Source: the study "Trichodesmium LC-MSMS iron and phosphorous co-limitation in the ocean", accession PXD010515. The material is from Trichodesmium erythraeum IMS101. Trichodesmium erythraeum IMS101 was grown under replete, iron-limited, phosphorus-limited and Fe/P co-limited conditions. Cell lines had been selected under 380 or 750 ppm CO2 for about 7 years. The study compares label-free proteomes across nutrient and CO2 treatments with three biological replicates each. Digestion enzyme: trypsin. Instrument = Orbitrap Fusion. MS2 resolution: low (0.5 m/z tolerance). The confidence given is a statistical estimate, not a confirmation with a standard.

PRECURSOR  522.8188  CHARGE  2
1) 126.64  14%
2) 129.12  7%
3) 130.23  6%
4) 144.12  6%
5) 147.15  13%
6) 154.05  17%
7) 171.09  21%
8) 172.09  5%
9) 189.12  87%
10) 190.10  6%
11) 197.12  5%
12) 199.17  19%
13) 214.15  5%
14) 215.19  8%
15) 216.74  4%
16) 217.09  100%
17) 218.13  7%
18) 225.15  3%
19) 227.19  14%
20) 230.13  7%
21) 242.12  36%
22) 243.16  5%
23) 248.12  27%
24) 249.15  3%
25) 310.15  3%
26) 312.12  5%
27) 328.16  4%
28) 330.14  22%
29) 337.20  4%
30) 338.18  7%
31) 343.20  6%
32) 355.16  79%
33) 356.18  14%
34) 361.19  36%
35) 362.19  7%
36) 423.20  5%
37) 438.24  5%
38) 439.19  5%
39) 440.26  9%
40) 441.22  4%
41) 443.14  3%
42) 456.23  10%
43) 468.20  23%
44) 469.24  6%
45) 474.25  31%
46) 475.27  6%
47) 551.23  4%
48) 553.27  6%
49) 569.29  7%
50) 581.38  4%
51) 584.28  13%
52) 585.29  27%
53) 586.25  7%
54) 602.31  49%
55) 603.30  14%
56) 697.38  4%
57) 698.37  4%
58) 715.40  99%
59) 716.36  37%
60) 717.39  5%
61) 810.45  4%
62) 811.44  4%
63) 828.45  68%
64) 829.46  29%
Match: SEILQILTK (confidence 0.99)
Molecular formula: C47H85N11O15 | Error: +0.4 ppm | Share of listed intensity explained: 68% | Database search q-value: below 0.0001 | Protein: Vesicle-fusing ATPase (Tery_2337, Q112L7) | Residues: 279-287 | Organism: Trichodesmium erythraeum
Identified fragments:
- 147.15: y1
- 248.12: y2
- 361.19: y3
- 474.25: y4
- 602.31: y5
- 715.40: y6
- 828.45: y7
- 217.09: b2
- 330.14: b3
- 443.14: b4
- 129.12: y1-H2O
- 230.13: y2-H2O
- 343.20: y3-H2O
- 456.23: y4-H2O
- 584.28: y5-H2O
- 585.29: y5-NH3
- 697.38: y6-H2O
- 698.37: y6-NH3
- 810.45: y7-H2O
- 199.17: b2-H2O
- 312.12: b3-H2O
- 553.27: b5-H2O
- 189.12: a2
- 362.19: y3 M+1
- 475.27: y4 M+1
- 586.25: y5-NH3 M+1
- 603.30: y5 M+1
- 716.36: y6 M+1
- 829.46: y7 M+1